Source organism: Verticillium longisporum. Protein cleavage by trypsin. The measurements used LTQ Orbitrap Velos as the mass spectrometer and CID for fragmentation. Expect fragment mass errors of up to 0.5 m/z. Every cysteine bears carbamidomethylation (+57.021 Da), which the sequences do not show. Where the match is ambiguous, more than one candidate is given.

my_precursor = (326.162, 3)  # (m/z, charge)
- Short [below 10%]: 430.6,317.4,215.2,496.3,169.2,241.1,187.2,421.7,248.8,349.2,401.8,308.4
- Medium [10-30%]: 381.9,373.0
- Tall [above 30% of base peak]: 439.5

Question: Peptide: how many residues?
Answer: Peptide length = 8 residues.

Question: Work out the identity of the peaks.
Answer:
317.4 → y5²⁺
381.9 → y6²⁺ +E
439.5 → y7²⁺ +D
215.2 → b2 +VD
373.0 → y6-H2O²⁺ or y6-NH3²⁺

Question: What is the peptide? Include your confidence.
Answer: VDEHYSVK
ID confidence: very strong, 99%

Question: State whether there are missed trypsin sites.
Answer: The peptide contains none.

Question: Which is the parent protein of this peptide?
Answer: Urea amidolyase (BN1708_002006, A0A0G4KHD2), residues 189 to 196; the same sequence is also encoded elsewhere (other genes: 5).

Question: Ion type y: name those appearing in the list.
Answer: y5, y6 and y7.

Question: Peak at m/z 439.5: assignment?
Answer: Peak at m/z 439.5, assigned y7²⁺: the last 7 residues (DEHYSVK), charge 2+.